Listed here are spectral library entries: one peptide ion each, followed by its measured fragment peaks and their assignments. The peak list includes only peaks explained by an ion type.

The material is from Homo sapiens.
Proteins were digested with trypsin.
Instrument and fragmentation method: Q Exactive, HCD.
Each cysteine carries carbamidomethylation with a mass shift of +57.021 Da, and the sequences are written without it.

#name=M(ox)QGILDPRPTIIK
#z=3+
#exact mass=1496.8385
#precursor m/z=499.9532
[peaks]
129.102 | 172 = y1-18
130.086 | 174 = y1-17
147.113 | 245 = y1
259.075 | 54 = b2-17
260.197 | 69 = y2
276.101 | 149 = b2
333.123 | 118 = b3
412.771 | 1000 = y7(2+)
418.212 | 96 = a4
446.207 | 95 = b4
452.262 | 76 = PRPT internal
565.346 | 320 = PRPTI internal
678.429 | 254 = PRPTII internal
824.536 | 67 = y7
Certainty: 0.99